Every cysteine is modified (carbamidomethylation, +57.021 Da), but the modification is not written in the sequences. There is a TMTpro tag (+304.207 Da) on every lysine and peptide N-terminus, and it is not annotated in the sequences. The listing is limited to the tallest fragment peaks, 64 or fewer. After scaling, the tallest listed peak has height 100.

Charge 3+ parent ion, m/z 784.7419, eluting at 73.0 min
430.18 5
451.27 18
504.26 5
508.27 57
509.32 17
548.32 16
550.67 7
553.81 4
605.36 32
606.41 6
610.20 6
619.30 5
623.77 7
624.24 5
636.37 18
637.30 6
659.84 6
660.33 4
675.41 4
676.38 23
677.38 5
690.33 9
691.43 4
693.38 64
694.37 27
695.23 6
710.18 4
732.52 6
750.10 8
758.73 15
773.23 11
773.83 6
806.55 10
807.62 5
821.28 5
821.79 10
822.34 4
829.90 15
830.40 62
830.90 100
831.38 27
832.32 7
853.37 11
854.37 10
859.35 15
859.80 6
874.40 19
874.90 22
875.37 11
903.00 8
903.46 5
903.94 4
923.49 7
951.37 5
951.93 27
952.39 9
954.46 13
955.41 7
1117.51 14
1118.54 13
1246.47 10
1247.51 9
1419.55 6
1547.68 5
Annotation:
  451.27 y(1)
  504.26 b(3)
  508.27 y(2)
  509.32 y(2) M+1
  553.81 y(8)++
  619.30 y(3)-NH3
  623.77 b(8)++
  636.37 y(3)
  637.30 y(3) M+1
  675.41 y(4)-H2O
  676.38 y(4)-NH3
  677.38 y(4)-NH3 M+1
  690.33 b(4)
  691.43 b(4) M+1
  693.38 y(4)
  694.37 y(4) M+1
  773.83 b(11)++
  806.55 y(5)
  807.62 y(5) M+1
  830.90 b(12)++
  853.37 b(5)
  859.35 b(13)++
  954.46 b(6)
  955.41 b(6) M+1
  1117.51 b(7)
  1246.47 b(8)
  1247.51 b(8) M+1
Leading candidate: AGAWYTYEGDQLGQGK
Confidence: very high
Other candidates: none
Mods: only the fixed ones
Molecular formula: C94[13C]14H160N22[15N]4O32
Error: -0.2 ppm
Matched intensity: 53%
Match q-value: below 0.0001
Protein match: Protein RecA (recA, A0ABY3WGF8)
Location: 287-302
Order taken from the database: A1-A3, G9-Q11

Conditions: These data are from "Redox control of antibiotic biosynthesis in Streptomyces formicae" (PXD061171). The sample was obtained from Streptomyces formicae. The proteins were cleaved with trypsin. Spectra were recorded on Orbitrap Eclipse using CID fragmentation. Low-resolution MS/MS; allow 0.5 m/z on fragment masses.